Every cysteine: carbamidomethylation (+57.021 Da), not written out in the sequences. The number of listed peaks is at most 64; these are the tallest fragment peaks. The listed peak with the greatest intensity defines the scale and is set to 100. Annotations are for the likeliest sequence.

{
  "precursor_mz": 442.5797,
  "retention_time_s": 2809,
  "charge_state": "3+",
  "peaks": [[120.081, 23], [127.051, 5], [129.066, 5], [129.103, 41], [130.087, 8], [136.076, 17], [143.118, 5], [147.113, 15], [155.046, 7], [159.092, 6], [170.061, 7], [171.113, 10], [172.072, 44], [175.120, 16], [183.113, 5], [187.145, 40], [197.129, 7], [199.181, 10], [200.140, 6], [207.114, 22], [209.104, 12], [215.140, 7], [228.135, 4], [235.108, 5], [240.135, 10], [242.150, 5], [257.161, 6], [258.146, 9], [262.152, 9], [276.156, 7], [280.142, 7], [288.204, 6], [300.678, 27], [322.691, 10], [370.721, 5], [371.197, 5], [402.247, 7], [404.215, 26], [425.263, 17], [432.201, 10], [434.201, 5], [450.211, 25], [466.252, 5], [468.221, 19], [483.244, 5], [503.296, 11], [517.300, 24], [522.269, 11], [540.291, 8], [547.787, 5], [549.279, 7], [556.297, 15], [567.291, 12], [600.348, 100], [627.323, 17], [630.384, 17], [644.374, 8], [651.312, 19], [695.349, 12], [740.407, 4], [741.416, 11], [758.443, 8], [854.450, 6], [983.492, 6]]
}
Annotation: 175.12 (y1 +R), 288.20 (y2 +L), 425.26 (y3 +H), 540.29 (y4 +D), 627.32 (y5 +S), 740.41 (y6 +L), 854.45 (y7 +N), 983.49 (y8 +E), 556.30 (y9²⁺ +K), 215.14 (b2 +TL), 483.24 (y8-H2O²⁺), 547.79 (y9-NH3²⁺), 197.13 (b2-H2O), 187.15 (a2)
Proposed sequence: TLKENLSDHLR
Posterior probability: 0.99
PTMs: none
Formula: C56H96N18O19
Calculated monoisotopic mass: 1324.7099 Da
Precursor error: +5.5 ppm
Bonds covered: 9 of 10
Precursor neutral mass: 1324.717 Da
Order not shown by the fragments: T1-L2
Looks chimeric with: HAASTVQILGAEK (3+, m/z 442.25): 147.11 (y1), 209.10 (b2), 276.16 (y2), 280.14 (b3), 404.22 (y4), 468.22 (b5), 517.30 (y5), 567.29 (b6), 630.38 (y6), 695.35 (b7), 758.44 (y7)

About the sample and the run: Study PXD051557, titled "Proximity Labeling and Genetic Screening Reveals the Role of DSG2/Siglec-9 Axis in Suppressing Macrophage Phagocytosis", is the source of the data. Organism(s): Homo sapiens. Sample details: strain: A375 melanoma cell line; material: cells; extract: streptavidin enrichment of biotinylated proteins. Proteins were proteolysed with trypsin. The instrument in this experiment was Q Exactive; ions were fragmented by HCD.